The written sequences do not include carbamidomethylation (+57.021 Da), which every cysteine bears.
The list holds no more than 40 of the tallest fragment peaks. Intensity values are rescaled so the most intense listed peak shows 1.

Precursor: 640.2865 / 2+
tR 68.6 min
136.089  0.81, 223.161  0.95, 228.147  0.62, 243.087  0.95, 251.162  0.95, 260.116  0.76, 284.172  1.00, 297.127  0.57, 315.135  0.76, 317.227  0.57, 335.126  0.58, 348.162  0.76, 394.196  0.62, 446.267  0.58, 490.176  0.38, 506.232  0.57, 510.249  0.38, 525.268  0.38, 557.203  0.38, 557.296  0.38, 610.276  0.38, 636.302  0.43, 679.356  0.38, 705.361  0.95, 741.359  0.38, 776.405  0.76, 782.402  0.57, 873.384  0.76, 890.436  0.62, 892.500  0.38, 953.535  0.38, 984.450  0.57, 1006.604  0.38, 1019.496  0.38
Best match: EMENAMQEGLK
Match confidence: very strong, 99%
Modifications: none | Elemental formula: C51H86N14O20S2 | Monoisotopic mass: 1278.5584 Da | Error: +0.0 ppm | Intensity explained: 28% | Cleavages seen: 6 of 10 | Order taken from the database: E1-M2, M6-Q7, G9-K11
Assigned peaks: internal ENA at 315.14 | y3 at 317.23 | y4 at 446.27 | y9(2+) at 510.25 | b5-H2O at 557.20 | y5-NH3 at 557.30 | y6 at 705.36 | y7 at 776.41 | y8 at 890.44 | y9 at 1019.50

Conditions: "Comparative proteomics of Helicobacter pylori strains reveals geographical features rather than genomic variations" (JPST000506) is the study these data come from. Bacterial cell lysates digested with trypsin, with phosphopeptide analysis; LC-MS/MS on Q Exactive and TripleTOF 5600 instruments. Experimental condition: organism: Helicobacter pylori. Protease used: trypsin.